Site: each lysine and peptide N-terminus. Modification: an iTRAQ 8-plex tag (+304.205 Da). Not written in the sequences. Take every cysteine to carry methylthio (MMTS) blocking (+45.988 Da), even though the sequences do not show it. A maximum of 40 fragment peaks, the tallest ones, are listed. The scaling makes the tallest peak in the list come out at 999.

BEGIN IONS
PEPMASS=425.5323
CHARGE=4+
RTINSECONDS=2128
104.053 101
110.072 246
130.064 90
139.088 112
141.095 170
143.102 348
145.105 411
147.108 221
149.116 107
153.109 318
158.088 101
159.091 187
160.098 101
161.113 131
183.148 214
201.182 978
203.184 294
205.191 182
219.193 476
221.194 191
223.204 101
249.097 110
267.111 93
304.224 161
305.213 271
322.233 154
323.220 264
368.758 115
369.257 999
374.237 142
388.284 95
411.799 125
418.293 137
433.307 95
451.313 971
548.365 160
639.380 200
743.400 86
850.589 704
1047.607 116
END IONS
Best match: KLPIGMK, good
Share of listed intensity explained: 33%; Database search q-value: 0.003; Source protein: AP-3 complex subunit beta-1 (AP3B1, O00203); Protein's organism: Homo sapiens; Observed mass: 1698.100 Da
Ion assignments: 451.313 y1, 639.380 y3, 369.257 b1^2, 850.589 b2, 433.307 y1-H2O, 104.053 imm(M), 305.213 tag ion

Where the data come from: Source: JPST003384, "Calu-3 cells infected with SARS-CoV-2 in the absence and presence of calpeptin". Taxonomy: Homo sapiens. Sample conditions: strain: Calu-3; material: cells. The sample was digested using trypsin. Acquisition was done on TripleTOF 5600.